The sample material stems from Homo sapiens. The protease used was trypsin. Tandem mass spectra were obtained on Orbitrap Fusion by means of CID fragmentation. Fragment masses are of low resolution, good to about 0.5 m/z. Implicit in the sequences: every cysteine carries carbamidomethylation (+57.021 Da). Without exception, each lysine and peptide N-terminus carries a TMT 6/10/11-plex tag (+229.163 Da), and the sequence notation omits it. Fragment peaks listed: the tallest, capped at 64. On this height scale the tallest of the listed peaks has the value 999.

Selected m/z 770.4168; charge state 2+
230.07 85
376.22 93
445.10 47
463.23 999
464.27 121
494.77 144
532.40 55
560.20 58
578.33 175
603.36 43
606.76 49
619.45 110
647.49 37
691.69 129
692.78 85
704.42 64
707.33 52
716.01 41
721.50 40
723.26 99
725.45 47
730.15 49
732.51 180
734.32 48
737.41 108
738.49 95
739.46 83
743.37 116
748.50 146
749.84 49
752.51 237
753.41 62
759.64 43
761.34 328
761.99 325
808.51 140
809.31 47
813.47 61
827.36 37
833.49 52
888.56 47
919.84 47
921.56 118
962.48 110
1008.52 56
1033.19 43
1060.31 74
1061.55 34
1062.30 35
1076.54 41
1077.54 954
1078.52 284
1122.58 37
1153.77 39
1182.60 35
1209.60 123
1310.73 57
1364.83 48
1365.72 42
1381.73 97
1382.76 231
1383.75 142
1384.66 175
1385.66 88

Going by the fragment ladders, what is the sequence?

For the precursor at m/z 770.4168 in charge state 2+, the neutral mass is 1538.819 Da.

y series (read from the C-terminus; start 19.018, water plus a proton):
y1 376.22: +357.20 = K(+229.16)
y2 463.23: +87.01 = S
y3 578.33: +115.10 = D
y4 707.33: +129.00 = E
y5 808.51: +101.18 = T
y6 921.56: +113.05 = L/I
y7 1008.52: +86.96 = S
y8 1122.58: +114.06 = N
y9 1209.60: +87.02 = S
MH+ minus the last y ion: 330.23 = T with the terminal +229.16

b series, read from the N-terminus, starting from a proton (1.007):
b? 532.40: +531.39 = a stretch of undetermined residues
b? 619.45: +87.05 = S
b? 732.51: +113.06 = L/I
b? 833.49: +100.98 = T
b? 962.48: +128.99 = E
b? 1077.54: +115.06 = D
The whole peptide (MH+ - H2O) lies 444.28 above the last b ion, matching perhaps K(+229.16) + S (order unknown)

So the match is TSNSLTEDSK, and its mass works out to 1538.819 Da. Note that the steps do not separate L from I.

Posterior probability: 0.99
Fragment matches:
376.22: y1 +K
463.23: y2 +S
578.33: y3 +D
707.33: y4 +E
808.51: y5 +T
921.56: y6 +L
1008.52: y7 +S
1122.58: y8 +N
1209.60: y9 +S
532.40: b3 +TSN
619.45: b4 +S
732.51: b5 +L
833.49: b6 +T
962.48: b7 +E
1077.54: b8 +D
704.42: a5
761.34: precursor-H2O 2+
464.27: y2 isotope
809.31: y5 isotope
1078.52: b8 isotope